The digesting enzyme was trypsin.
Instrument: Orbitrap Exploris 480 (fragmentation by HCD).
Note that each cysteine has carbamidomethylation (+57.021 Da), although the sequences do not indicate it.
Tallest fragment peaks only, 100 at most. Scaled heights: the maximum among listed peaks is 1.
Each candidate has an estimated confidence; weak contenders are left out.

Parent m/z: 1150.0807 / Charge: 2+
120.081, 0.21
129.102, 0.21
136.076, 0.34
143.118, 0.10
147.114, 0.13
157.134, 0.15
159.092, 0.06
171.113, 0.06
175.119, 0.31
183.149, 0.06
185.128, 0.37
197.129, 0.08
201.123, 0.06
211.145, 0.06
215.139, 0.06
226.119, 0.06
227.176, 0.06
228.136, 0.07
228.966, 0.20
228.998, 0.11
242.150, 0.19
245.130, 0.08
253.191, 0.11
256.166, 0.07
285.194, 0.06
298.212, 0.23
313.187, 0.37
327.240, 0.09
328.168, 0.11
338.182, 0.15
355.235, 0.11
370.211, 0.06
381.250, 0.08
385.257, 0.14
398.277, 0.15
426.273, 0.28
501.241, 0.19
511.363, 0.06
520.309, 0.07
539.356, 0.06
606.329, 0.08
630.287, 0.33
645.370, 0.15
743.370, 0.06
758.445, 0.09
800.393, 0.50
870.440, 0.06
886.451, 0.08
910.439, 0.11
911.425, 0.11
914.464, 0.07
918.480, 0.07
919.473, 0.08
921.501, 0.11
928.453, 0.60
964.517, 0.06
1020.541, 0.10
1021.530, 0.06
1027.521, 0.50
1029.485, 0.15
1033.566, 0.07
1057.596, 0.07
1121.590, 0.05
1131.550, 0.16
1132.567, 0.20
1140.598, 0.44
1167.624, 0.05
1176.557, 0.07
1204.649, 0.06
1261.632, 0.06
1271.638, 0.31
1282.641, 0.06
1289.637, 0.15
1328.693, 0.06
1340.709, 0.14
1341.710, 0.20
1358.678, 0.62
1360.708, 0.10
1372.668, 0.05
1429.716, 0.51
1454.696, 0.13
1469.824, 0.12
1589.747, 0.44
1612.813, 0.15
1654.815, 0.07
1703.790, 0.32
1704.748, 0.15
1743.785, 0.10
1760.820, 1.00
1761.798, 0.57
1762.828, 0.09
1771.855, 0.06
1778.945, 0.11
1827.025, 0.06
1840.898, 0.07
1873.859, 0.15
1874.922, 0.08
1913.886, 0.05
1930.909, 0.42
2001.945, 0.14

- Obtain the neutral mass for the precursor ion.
  In daltons, 2298.147, from (m/z − 1.00728) × 2.

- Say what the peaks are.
  175.119 [y1], 338.182 [y2], 501.241 [y3], 630.287 [y4], 743.370 [y5], 800.393 [y6], 928.453 [y7], 1027.521 [y8], 1140.598 [y9], 1271.638 [y10], 1358.678 [y11], 1429.716 [y12], 1589.747 [y13], 1703.790 [y14], 1760.820 [y15], 1930.909 [y17], 2001.945 [y18], 185.128 [b2], 298.212 [b3], 426.273 [b5], 539.356 [b6], 870.440 [b9], 910.439 [y7-H2O], 911.425 [y7-NH3], 1743.785 [y15-NH3], 1913.886 [y17-NH3], 157.134 [a2], 398.277 [a5], 511.363 [a6], 143.118 [int. GL-CO], 171.113 [int. GL], 228.136 [int. VQ], 242.150 [int. IAG], 245.130 [int. ML], 256.166 [int. AIA], 313.187 [int. AIAG], 355.235 [int. IAGL], 136.076 [Y immonium]

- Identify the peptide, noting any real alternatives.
  IAIAGLGNCASMLVQGIEYYR
Estimated confidence: 99%

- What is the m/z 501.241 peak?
  You are looking at y3 at m/z 501.241, which corresponds to the last 3 residues (YYR), charge 1+.

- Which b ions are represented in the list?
  b2, b3, b5, b6 and b9.

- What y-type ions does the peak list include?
  y1, y2, y3, y4, y5, y6, y7, y8, y9, y10, y11, y12, y13, y14, y15, y17 and y18.

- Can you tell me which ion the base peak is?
  What appears at m/z 1760.820 is y15, namely the last 15 residues (GNCASMLVQGIEYYR), charge 1+.